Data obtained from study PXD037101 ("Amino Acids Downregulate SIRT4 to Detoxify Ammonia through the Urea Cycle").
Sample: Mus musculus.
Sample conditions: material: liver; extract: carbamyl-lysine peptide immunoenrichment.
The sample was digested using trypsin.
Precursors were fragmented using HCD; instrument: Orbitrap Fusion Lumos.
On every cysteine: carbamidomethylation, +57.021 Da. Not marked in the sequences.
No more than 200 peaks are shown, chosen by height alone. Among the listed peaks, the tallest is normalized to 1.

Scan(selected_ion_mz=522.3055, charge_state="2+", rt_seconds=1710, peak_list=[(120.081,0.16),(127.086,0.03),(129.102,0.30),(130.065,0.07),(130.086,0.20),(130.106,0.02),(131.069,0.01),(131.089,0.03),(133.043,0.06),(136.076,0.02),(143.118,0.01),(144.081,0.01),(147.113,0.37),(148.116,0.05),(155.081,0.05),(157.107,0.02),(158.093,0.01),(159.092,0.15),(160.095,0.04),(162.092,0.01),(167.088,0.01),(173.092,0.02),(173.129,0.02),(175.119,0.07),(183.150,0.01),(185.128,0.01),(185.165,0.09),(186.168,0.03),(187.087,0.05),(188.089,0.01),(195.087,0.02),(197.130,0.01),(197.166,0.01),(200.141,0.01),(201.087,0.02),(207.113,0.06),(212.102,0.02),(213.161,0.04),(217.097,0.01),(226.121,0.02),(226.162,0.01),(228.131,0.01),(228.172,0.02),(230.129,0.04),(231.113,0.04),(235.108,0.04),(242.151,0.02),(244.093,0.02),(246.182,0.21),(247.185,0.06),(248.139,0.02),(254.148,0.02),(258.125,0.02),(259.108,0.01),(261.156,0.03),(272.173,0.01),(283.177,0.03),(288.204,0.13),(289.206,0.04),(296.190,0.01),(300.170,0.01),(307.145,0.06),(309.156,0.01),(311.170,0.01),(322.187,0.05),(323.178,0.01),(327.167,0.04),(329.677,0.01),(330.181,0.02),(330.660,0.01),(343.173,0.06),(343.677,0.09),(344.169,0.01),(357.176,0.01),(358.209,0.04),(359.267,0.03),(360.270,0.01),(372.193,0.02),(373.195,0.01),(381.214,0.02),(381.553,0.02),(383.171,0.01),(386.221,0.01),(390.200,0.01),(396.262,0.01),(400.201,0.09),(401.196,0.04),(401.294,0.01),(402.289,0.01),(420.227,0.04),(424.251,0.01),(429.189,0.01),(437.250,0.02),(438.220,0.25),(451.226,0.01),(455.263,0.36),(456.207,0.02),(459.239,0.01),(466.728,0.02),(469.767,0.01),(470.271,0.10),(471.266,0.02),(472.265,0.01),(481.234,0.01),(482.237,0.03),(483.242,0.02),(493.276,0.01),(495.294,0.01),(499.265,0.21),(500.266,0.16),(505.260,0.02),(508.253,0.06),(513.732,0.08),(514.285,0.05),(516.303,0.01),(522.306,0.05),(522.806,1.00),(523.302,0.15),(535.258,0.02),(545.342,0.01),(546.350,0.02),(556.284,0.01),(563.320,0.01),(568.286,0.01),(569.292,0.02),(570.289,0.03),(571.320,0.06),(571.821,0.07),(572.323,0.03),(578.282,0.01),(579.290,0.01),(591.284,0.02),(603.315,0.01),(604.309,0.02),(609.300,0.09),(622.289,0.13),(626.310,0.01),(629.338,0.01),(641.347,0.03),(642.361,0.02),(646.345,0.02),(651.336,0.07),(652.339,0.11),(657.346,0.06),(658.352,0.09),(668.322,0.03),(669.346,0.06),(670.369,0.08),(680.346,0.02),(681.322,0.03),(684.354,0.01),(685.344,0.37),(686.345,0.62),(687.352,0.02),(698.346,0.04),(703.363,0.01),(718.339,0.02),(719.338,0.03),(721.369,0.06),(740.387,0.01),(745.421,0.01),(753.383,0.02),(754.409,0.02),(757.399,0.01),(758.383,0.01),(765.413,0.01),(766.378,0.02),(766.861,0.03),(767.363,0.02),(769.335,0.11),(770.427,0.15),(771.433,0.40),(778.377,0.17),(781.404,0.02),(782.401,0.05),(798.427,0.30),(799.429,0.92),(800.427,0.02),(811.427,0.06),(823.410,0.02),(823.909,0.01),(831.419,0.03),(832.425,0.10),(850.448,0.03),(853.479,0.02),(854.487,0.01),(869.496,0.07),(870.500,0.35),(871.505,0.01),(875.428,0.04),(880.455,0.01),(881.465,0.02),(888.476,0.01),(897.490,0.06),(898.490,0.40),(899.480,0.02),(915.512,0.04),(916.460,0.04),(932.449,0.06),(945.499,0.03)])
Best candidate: RNEVWLVK, near certain
PTMs: none; Chemical formula: C48H78N14O12; Calculated monoisotopic mass: 1042.5924 Da; Precursor error: +3.9 ppm; Intensity explained: 23%; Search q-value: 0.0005; From protein: Heme-binding protein 1 (Hebp1, Q9R257); Organism: Mus musculus
Peaks accounted for: 147.113 y1 | 246.182 y2 | 359.267 y3 | 545.342 y4 | 400.201 b3 | 499.265 b4 | 685.344 b5 | 343.173 b5 2+ | 798.427 b6 | 897.490 b7 | 129.102 y1-H2O | 130.086 y1-NH3 | 228.172 y2-H2O | 869.496 y7-H2O | 383.171 b3-NH3 | 482.237 b4-NH3 | 668.322 b5-NH3 | 781.404 b6-NH3 | 880.455 b7-NH3 | 372.193 a3 | 471.266 a4 | 657.346 a5 | 522.306 precursor 2+ | 159.092 Imm-W | 130.106 y1-H2O isotope | 131.089 y1-NH3 isotope | 148.116 y1 isotope | 160.095 Imm-W isotope | 247.185 y2 isotope | 360.270 y3 isotope | 373.195 a3 isotope | 472.265 a4 isotope | 483.242 b4-NH3 isotope
Probable co-eluting peptide: LGPGVSDICK (2+), giving 307.145 y2 | 420.227 y3 | 535.258 y4 | 622.289 y5 | 778.377 y7 | 875.428 y8 | 932.449 y9